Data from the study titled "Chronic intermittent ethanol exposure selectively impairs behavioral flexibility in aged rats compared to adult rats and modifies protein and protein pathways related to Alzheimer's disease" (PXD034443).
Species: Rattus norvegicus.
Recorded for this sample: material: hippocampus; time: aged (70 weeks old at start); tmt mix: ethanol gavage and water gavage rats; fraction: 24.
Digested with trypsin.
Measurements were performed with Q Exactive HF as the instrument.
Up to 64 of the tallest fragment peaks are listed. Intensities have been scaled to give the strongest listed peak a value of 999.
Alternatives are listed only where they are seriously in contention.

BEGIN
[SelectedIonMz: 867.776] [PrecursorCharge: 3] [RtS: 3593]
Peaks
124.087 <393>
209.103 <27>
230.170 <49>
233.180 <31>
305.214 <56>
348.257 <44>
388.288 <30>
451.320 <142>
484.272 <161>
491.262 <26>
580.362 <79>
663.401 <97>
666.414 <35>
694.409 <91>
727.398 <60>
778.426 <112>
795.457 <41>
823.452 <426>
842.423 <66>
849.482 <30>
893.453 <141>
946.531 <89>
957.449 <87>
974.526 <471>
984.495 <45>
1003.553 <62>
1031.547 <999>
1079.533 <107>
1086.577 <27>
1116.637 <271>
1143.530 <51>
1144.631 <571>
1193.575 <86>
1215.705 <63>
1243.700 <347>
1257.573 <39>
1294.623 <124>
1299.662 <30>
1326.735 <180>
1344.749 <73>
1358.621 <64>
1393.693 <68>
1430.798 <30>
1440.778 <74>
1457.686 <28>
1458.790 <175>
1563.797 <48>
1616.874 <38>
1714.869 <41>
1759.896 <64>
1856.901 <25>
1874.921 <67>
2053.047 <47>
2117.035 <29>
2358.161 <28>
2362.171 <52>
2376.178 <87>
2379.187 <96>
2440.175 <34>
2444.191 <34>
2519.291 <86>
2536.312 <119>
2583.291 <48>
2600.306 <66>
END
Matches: no reliable match
Measured neutral mass: 2600.306 Da